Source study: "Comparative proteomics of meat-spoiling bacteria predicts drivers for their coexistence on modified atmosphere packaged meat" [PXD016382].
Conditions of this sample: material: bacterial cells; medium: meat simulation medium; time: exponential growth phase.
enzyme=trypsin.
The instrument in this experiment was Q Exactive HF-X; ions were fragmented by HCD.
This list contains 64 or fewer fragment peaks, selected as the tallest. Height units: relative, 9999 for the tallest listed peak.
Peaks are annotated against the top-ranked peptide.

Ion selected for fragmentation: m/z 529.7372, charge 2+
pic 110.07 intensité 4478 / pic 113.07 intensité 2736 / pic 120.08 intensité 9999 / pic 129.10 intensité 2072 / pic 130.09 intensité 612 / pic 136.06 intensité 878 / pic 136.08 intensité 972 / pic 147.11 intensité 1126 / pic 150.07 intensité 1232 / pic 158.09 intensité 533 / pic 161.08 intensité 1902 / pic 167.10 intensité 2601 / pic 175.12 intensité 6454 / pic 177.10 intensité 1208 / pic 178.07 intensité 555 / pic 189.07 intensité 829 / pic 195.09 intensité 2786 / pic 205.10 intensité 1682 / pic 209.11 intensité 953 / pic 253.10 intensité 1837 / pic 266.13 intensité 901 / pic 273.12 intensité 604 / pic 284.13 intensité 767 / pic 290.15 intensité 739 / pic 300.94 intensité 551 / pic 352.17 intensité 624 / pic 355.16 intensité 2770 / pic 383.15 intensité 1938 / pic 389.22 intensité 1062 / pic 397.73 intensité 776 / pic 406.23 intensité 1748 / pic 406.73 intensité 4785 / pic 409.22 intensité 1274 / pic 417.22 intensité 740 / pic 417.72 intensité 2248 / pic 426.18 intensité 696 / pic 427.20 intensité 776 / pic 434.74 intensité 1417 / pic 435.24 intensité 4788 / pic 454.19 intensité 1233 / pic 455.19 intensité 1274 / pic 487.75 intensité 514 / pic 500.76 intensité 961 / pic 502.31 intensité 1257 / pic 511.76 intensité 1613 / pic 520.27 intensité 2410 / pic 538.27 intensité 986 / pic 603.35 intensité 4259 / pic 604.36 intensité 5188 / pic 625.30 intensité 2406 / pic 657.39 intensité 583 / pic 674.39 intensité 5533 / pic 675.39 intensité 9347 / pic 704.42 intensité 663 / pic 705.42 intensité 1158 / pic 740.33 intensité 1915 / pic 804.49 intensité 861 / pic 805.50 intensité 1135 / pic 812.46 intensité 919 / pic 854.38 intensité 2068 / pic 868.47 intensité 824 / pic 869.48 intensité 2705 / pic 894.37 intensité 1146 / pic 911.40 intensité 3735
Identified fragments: {"120.08": "imm(F)", "136.08": "imm(Y)", "158.09": "y1-NH3", "175.12": "y1", "177.10": "a2", "205.10": "b2", "409.22": "y3", "538.27": "y4", "625.30": "y5", "740.33": "y6", "854.38": "y7", "894.37": "y8-NH3", "911.40": "y8"}
Possible peptides:
1) FGNDSEAYR - confident
Molecular formula: C45H63N13O17
Theoretical neutral mass: 1057.4465 Da
Share of listed intensity explained: 27%
Bond coverage: 7 of 8
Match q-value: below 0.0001
Source protein: Alpha-glucosidase (KIJ07_08160, A0ABS7V4R3)
Species: Leuconostoc gelidum
Measured neutral mass: 1057.460 Da
Probable second peptide in the scan: GMGHATLVDR (2+), giving b2 189.07, y2 290.15, b4 383.15, y3 389.22, b5 454.19, y4 502.31, y5 603.35, y6 674.39, y8 868.47